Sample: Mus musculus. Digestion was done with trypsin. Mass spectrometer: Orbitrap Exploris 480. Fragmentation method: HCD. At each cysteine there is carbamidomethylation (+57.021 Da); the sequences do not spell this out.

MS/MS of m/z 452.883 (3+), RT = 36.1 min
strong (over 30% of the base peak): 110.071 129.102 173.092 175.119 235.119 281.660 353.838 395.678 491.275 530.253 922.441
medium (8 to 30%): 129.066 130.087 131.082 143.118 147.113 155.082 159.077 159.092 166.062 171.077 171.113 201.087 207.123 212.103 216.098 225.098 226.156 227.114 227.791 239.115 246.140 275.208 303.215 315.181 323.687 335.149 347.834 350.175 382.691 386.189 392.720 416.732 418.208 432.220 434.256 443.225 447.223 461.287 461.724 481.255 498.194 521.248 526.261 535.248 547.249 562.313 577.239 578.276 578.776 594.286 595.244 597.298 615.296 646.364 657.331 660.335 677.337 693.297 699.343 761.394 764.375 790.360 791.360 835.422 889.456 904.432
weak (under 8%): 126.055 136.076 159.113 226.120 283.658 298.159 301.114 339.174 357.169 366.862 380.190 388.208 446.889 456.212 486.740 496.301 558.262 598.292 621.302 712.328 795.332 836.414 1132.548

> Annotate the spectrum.
175.119: y1, 303.215: y2, 434.256: y3, 491.275: y4, 246.140: y4²⁺, 562.313: y5, 281.660: y5²⁺, 677.337: y6, 339.174: y6²⁺, 764.375: y7, 382.691: y7²⁺, 418.208: y8²⁺, 922.441: y9, 461.724: y9²⁺, 530.253: y10²⁺, 353.838: y10³⁺, 578.776: y11²⁺, 386.189: y11³⁺, 201.087: b2, 795.332: b8, 904.432: y9-H2O, 521.248: y10-H2O²⁺, 173.092: a2, 595.244: internal PHSASD, 110.071: imm(H)

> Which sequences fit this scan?
* AEPHSASDAGMKR (very high)